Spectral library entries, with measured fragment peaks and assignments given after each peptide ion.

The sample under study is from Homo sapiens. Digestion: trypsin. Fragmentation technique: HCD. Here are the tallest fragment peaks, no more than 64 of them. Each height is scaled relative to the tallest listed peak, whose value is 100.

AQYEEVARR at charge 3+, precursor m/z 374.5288
102.056[5%] "imm. E" | 112.087[6%] "imm. R-NH3" | 120.081[3%] | 136.076[27%] "imm. Y" | 155.082[3%] | 166.050[12%]
175.119[19%] "y1" | 183.077[16%] "b2-NH3" | 187.144[3%] | 200.103[11%] "b2" | 202.087[2%] | 210.787[3%]
210.791[4%] | 210.803[3%] | 210.812[1%] | 241.083[3%] "int(EE-H2O)" | 247.108[11%] | 251.167[12%] "y4++"
259.094[1%] "int(EE)" | 265.119[11%] "int(YE-CO)" | 275.103[3%] "int(YE-H2O)" | 293.114[7%] "int(YE)" | 301.157[4%] | 306.682[2%] "y5-H2O++"
314.195[3%] "y2-NH3" | 315.688[21%] "y5++" | 344.846[14%] | 363.178[8%] | 371.204[9%] "y6-H2O++" | 380.209[23%] "y6++"
385.231[10%] "y3-NH3" | 402.258[4%] "y3" | 404.146[3%] "int(YEE-H2O)" | 422.157[3%] "int(YEE)" | 443.733[1%] | 444.225[1%]
452.737[2%] "y7-H2O++" | 453.229[3%] "y7-NH3++" | 461.741[100%] "y7++" | 474.268[1%] | 484.300[7%] "y4-NH3" | 501.326[3%] "y4"
504.253[4%] | 508.255[3%] | 516.765[4%] "y8-H2O++" | 517.257[53%] "y8-NH3++" | 525.770[8%] "y8++" | 535.231[1%]
570.336[3%] | 585.298[1%] | 588.344[1%] | 601.304[3%] | 603.310[3%] | 613.341[11%] "y5-NH3"
630.369[4%] "y5" | 742.384[7%] "y6-NH3" | 748.363[4%] | 759.412[3%] "y6" | 766.373[6%] | 877.407[2%]
Match confidence: confident

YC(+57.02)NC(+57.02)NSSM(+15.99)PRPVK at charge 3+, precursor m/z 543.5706
110.071[3%] | 116.017[2%] | 119.049[3%] | 129.102[11%] "y1-H2O" | 130.086[8%] "y1-NH3" | 132.077[4%]
133.043[12%] "imm. C(cam)" | 136.076[100%] "imm. Y" | 147.044[4%] | 147.113[12%] "y1" | 162.092[2%] | 169.134[3%] "int(PV-CO)"
175.119[4%] | 181.097[35%] | 184.072[3%] | 197.129[3%] "int(PV)" | 201.124[4%] | 207.113[10%]
211.145[3%] | 230.059[7%] | 247.087[3%] "int(C(+57.02)N-CO)" | 254.161[5%] "int(PR)" | 258.054[7%] | 275.081[17%] "int(C(+57.02)N)"
296.106[7%] "a2" | 307.075[7%] | 324.101[11%] "b2" | 327.076[3%] | 343.234[3%] "y3" | 358.254[2%]
389.125[3%] "int(NC(+57.02)N)" | 435.111[5%] "int(C(+57.02)NC(+57.02))" | 438.145[4%] "b3" | 459.247[6%] "y8++" | 468.291[3%] | 482.271[2%]
499.334[2%] "y4" | 555.770[3%] | 564.282[4%] "y10-CH4SO++" | 578.376[2%] | 579.359[4%] "y5-NH3" | 587.770[3%] "y10-NH3++"
596.283[4%] "y10++" | 596.387[33%] "y5" | 619.159[2%] | 621.305[3%] "y11-CH4SO++" | 644.791[4%] "y11-NH3++" | 653.304[7%] "y11++"
679.424[4%] "y6-CH4SO" | 692.806[3%] | 701.318[4%] "y12-CH4SO++" | 728.391[5%] | 733.318[5%] "y12++" | 743.425[7%] "y6"
766.457[9%] "y7-CH4SO" | 788.384[3%] | 830.451[8%] "y7" | 853.491[7%] "y8-CH4SO" | 899.471[3%] "y8-H2O" | 917.486[10%] "y8"
967.535[5%] "y9-CH4SO" | 1031.523[5%] "y9" | 1127.550[4%] | 1191.539[2%]
Match confidence: confident